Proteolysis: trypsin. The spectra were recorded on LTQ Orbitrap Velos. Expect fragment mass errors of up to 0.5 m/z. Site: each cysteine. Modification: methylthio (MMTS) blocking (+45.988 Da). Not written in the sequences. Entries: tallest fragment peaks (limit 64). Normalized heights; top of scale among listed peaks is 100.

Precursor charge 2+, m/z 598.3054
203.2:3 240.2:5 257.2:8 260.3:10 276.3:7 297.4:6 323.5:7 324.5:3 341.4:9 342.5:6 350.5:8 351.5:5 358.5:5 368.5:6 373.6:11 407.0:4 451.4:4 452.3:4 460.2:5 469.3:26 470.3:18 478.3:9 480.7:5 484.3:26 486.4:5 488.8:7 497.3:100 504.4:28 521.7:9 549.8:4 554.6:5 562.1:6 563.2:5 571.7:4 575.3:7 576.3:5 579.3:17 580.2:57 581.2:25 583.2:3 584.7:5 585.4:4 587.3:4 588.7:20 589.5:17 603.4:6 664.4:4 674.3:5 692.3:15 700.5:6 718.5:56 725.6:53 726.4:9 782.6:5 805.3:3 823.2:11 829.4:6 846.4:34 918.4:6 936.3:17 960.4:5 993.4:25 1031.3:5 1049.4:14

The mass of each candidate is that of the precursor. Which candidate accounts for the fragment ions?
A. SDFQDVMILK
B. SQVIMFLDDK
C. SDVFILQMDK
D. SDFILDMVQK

Answer: A
How many b and y ions match? 16 for A, 2 for B, 7 for C and 8 for D.

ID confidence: 99%
Peak assignments: y8^2 = 497.3, y6 = 718.5, y7 = 846.4, y4 = 504.4, y8 = 993.4, b8 = 936.3, precursor-H2O^2 = 589.5, b6 = 692.3, b9 = 1049.4, b7 = 823.2, y3 = 373.6, y2 = 260.3, b4 = 478.3, b5-H2O = 575.3, b8-H2O = 918.4, y5 = 603.4, y6-H2O = 700.5, y7-NH3 = 829.4, b4-H2O = 460.2, b6-H2O = 674.3, y4-H2O = 486.4, b7-H2O = 805.3, b2 = 203.2